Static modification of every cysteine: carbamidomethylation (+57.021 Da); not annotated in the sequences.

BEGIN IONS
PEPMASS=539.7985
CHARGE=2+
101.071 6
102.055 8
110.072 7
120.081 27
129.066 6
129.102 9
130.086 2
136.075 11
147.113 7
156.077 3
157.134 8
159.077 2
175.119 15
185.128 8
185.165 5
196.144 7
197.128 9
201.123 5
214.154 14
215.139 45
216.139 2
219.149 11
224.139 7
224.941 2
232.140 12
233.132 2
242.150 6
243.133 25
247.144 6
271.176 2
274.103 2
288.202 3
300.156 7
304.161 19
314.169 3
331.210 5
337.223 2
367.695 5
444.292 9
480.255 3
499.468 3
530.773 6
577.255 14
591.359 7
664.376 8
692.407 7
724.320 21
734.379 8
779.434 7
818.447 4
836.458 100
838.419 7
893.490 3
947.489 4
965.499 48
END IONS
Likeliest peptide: IEGSTFLVGR
Match confidence: 99%
Next best: none
Modified residues: none; Calculated monoisotopic mass: 1077.5819 Da; Precursor error: +0.5 ppm; Intensity explained: 57%; Taxon: Danio rerio; Precursor neutral mass: 1077.582 Da; Residues the ladder does not order: none
Ions assigned: 102.055 (imm. E); 120.081 (imm. F); 175.119 (y1+); 215.139 (a2+); 232.140 (y2+); 243.133 (b2+); 274.103 (int. EGS); 300.156 (b3+); 331.210 (y3+); 444.292 (y4+); 591.359 (y5+); 692.407 (y6+); 779.434 (y7+); 818.447 (y8-H2O+); 836.458 (y8+); 947.489 (y9-H2O+); 965.499 (y9+)

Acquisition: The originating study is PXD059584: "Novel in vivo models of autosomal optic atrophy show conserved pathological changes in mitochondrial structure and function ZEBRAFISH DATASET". The biological source of the sample is Danio rerio. Experimental condition: material: larval heads. The digest was prepared with trypsin. These spectra were measured on Q Exactive. Fragment m/z values are singly charged equivalents where a charge could be assigned, and as recorded otherwise.